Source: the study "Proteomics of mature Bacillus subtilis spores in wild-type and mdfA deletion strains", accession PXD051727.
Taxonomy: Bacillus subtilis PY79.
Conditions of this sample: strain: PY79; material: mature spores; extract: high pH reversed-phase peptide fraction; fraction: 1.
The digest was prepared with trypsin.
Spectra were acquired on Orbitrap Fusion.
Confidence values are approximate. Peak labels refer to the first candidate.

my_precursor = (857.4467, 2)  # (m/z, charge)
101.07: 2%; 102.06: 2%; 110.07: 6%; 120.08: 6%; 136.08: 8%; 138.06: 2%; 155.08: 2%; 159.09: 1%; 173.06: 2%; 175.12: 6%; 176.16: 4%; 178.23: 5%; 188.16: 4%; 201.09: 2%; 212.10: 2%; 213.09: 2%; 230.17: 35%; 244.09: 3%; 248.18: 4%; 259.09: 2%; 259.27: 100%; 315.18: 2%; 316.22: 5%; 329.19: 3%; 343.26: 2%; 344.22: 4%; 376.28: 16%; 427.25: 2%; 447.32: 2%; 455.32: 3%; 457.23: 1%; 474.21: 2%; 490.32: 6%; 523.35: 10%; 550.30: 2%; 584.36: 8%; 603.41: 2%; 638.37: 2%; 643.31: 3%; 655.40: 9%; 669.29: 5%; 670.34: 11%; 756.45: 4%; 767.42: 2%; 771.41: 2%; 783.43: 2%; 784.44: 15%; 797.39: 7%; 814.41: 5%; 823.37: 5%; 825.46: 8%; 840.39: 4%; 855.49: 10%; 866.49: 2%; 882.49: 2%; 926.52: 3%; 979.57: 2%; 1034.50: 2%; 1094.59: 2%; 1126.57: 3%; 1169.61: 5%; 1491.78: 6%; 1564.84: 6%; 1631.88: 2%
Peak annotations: 376.28: y1 +K[TMT6plex] | 523.35: y2 +F | 638.37: y3 +D | 767.42: y4 +E | 866.49: y5 +V | 979.57: y6 +L | 1094.59: y7 +D | 344.22: b1 +[TMT6plex]-N | 427.25: b2-CH4SO | 316.22: a1 | 102.06: E immonium | 120.08: F immonium | 230.17: whole tag
Peptide call: [TMT6plex]-NM[Oxidation]EDLVEDFK[TMT6plex]
Confidence: moderate
Could also be: [TMT6plex]-NM[Oxidation]QDLVEDFK[TMT6plex] with an M+1 precursor (very low)
The evidence is split between these peptides.